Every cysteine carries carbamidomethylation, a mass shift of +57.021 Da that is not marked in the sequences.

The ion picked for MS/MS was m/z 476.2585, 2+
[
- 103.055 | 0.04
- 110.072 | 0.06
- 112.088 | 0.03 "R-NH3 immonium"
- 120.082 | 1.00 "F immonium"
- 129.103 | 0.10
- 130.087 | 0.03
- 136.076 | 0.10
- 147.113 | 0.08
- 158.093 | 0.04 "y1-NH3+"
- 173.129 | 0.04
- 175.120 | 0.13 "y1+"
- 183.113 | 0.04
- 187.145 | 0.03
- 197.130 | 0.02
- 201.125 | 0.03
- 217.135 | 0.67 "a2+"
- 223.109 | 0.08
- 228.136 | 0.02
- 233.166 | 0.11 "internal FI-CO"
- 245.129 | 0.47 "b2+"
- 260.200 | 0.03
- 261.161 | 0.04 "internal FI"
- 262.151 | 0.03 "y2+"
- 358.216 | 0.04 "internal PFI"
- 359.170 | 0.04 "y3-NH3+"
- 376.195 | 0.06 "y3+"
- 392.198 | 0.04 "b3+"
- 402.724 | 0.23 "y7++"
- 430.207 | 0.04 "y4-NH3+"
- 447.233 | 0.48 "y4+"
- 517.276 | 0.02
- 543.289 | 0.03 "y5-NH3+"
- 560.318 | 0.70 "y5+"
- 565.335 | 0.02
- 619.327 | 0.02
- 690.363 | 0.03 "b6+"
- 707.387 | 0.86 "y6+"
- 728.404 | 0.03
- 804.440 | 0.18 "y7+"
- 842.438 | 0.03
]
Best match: FPFIANSR
Confidence: high
Bond coverage: 7 of 7
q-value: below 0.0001
Order not shown by the fragments: none

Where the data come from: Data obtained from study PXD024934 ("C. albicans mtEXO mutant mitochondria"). This sample is of Candida albicans origin. Sample conditions: material: isolated mitochondria; extract: FASP trypsin digest. The proteins were cleaved with trypsin. Fragmentation was carried out by HCD, with LTQ Orbitrap Elite as the instrument.